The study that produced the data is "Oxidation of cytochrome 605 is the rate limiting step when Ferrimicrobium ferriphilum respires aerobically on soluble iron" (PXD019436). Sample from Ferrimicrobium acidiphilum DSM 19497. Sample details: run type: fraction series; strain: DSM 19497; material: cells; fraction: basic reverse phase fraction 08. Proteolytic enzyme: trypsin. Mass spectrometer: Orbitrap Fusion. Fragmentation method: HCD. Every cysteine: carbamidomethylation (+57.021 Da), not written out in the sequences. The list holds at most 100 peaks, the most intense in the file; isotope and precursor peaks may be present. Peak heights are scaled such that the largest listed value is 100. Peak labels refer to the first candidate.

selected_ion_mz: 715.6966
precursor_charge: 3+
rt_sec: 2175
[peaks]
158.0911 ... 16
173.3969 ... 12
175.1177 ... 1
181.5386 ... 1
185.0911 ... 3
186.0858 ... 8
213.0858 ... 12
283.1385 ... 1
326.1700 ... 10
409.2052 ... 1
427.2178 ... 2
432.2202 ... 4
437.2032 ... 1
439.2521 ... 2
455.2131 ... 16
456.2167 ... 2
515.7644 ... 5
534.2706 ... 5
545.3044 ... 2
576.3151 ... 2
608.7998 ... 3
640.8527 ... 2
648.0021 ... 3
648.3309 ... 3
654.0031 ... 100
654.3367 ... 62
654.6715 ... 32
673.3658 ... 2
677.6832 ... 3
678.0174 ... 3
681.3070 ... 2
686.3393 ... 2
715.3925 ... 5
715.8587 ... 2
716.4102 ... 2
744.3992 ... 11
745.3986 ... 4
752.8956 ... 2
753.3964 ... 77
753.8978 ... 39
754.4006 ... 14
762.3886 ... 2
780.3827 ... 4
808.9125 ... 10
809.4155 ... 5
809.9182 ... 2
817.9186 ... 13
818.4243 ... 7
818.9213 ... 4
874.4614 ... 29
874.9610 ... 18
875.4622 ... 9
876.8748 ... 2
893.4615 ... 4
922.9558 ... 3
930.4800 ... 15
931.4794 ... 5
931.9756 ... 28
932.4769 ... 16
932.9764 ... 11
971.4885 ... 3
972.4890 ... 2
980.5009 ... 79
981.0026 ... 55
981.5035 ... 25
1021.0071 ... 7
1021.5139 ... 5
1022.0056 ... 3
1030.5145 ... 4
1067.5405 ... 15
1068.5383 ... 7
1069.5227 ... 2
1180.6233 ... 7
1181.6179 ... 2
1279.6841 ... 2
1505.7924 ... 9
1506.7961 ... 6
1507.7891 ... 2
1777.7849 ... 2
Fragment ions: 175.1177 [y1], 432.2202 [y3], 545.3044 [y4], 673.3658 [y5], 744.3992 [y6], 930.4800 [y7], 1067.5405 [y8], 534.2706 [y8^2], 1180.6233 [y9], 1279.6841 [y10], 1505.7924 [y12], 753.3964 [y12^2], 817.9186 [y13^2], 874.4614 [y14^2], 931.9756 [y15^2], 980.5009 [y16^2], 654.0031 [y16^3], 677.6832 [y17^3], 186.0858 [b2], 283.1385 [b3], 808.9125 [y13-H2O^2], 971.4885 [y16-H2O^2], 158.0911 [a2], 185.0911 [int(PD-CO)], 213.0858 [int(PD)], 326.1700 [int(PDL)], 439.2521 [int(PEVI)], 455.2131 [int(PDLE)], 576.3151 [int(PEVIH)], 681.3070 [int(PDLEPE)], 762.3886 [int(PEVIHW)], 456.2167 [int(PDLE) M+1], 654.3367 [y16^3 M+1], 654.6715 [y16^3 M+2], 678.0174 [y17^3 M+1], 745.3986 [y6 M+1], 753.8978 [y12^2 M+1], 754.4006 [y12^2 M+2], 809.4155 [y13-H2O^2 M+1], 809.9182 [y13-H2O^2 M+2], 818.4243 [y13^2 M+1], 818.9213 [y13^2 M+2], 874.9610 [y14^2 M+1], 875.4622 [y14^2 M+2], 931.4794 [y7 M+1], 932.4769 [y15^2 M+1], 932.9764 [y15^2 M+2], 981.0026 [y16^2 M+1], 981.5035 [y16^2 M+2], 1068.5383 [y8 M+1], 1181.6179 [y9 M+1], 1506.7961 [y12 M+1], 1507.7891 [y12 M+2]
Rank 1: NAPDLEPEVIHWAQIQER
ID confidence: 0.99
PTMs: none | Calculated mass: 2144.0651 Da | Explained intensity: 91% | Protein's organism: Ferrimicrobium acidiphilum | Order not shown by the fragments: P7-E8, Q16-E17